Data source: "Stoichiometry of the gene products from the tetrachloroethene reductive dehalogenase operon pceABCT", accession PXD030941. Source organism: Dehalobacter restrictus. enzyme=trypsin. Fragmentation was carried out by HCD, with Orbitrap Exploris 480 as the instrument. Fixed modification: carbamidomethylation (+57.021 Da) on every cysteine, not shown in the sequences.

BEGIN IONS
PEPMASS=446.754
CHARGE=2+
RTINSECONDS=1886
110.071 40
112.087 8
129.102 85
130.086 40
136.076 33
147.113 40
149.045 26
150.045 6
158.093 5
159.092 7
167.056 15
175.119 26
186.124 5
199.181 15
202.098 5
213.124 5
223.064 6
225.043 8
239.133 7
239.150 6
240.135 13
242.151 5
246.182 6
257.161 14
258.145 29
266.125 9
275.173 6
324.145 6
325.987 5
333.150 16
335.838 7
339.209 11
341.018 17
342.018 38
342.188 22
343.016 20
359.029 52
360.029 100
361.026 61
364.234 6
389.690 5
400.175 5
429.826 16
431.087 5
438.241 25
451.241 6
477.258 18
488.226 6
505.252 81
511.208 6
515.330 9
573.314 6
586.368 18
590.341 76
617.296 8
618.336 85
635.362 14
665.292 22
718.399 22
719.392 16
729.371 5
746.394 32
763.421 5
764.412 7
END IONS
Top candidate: RNAYLQK, confident
Modifications: none | Monoisotopic mass: 891.4926 Da | Explained intensity: 47% | Bond coverage: 4 of 6 | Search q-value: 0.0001 | Protein match: Pseudouridine synthase (GQ588_12650, A0A857DKF7) | Residues: 47-53 | Species: Dehalobacter restrictus | Neutral mass: 891.493 Da
What each peak is: y1-18 at 129.102 | b5 at 618.336 | b4 at 505.252 | a5 at 590.341 | y1-17 at 130.086 | y1 at 147.113 | Imm-Y at 136.076 | b6 at 746.394 | y2-17 at 258.145 | p-17^2 at 438.241 | b3 at 342.188 | a6 at 718.399 | a4 at 477.258 | y2-18 at 257.161 | Imm-R-17 at 112.087 | y2 at 275.173 | b4-17 at 488.226 | b6-17 at 729.371